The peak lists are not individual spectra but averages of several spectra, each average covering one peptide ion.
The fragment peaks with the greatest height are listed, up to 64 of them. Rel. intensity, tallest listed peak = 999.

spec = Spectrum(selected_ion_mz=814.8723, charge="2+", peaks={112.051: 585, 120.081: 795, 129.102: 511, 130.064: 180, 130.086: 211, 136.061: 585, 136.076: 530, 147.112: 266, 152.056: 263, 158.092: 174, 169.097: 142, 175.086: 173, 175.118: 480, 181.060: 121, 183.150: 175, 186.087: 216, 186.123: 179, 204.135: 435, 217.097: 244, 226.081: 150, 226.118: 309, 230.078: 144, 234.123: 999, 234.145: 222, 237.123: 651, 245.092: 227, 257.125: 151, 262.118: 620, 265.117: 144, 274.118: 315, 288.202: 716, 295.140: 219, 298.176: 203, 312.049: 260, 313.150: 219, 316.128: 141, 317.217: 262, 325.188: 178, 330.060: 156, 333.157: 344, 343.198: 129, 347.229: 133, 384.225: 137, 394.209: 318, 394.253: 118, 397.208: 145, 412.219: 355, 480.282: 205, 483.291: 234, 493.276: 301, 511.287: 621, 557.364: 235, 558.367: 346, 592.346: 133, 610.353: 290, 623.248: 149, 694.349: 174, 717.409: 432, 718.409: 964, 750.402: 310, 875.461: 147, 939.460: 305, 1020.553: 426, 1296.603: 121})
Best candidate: NFAGGDQPSM(+15.99)QYIGK (very high)
Chemical formula: C70H105N19O24S; Theoretical neutral mass: 1627.7301 Da; Share of listed intensity explained: 37%; Backbone bonds with an ion: 7 of 14; Taxon: Escherichia coli; Order taken from the database: N1-F2, G4-Q7, P8-Q11
Ions assigned: {"120.081": "imm. F", "129.102": "y(1)-H2O+", "130.086": "y(1)-NH3+", "136.076": "imm. Y", "147.112": "y(1)+", "186.087": "AGG internal", "186.123": "y(2)-H2O+", "204.135": "y(2)+", "230.078": "GGD internal", "234.123": "a(2)+", "245.092": "b(2)-NH3+", "262.118": "b(2)+", "295.140": "QPS-H2O internal", "313.150": "QPS internal", "316.128": "b(3)-NH3+", "317.217": "y(3)+", "333.157": "b(3)+", "480.282": "y(4)+", "623.248": "PSM(+15.99)QY internal", "875.461": "y(8)-CH4SO+", "939.460": "y(8)+", "1296.603": "y(12)+"}

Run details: Source species: Escherichia coli. The data were collected using HCD fragmentation.